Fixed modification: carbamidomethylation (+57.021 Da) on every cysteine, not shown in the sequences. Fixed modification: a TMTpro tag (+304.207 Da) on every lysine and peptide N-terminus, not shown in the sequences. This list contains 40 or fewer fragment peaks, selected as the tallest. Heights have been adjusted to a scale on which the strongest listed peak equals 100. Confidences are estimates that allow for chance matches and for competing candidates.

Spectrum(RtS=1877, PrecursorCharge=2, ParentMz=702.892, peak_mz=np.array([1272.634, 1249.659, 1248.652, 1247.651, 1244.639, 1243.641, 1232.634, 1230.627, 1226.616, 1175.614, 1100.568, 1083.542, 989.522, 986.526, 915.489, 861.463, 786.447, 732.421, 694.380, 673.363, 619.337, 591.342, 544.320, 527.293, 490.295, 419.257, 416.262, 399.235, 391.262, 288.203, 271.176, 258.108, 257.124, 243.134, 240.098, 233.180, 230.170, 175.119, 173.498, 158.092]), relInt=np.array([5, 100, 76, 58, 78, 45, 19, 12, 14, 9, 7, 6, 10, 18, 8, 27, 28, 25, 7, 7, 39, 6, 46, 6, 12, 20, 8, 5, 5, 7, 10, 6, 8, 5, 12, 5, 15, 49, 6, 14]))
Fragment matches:
* 175.119 = y1 +R
* 288.203 = y2 +L
* 416.262 = y3 +Q
* 544.320 = y4 +Q
* 673.363 = y5 +E
* 786.447 = y6 +L
* 915.489 = y7 +E
* 986.526 = y8 +A
* 419.257 = b1 +N
* 490.295 = b2 +A
* 619.337 = b3 +E
* 732.421 = b4 +L
* 861.463 = b5 +E
* 989.522 = b6 +Q
* 158.092 = y1-NH3
* 271.176 = y2-NH3
* 399.235 = y3-NH3
* 527.293 = y4-NH3
* 391.262 = a1
* 591.342 = a3
* 694.380 = precursor-NH3²⁺
* 240.098 = int EQ-H2O
* 243.134 = int EL
* 257.124 = int QQ
* 258.108 = int EQ
Putative peptide: NAELEQQLR
Assignment confidence: 99%
Alternatives: -
Calculated mass: 1403.7693 Da; Share of listed intensity explained: 46%; Cleavages seen: 8 of 8; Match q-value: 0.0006; Measured neutral mass: 1403.769 Da; Stretches of unproven order: none

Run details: The sample material stems from Rattus norvegicus. Protease: trypsin. Spectra were recorded on Orbitrap Fusion using HCD fragmentation.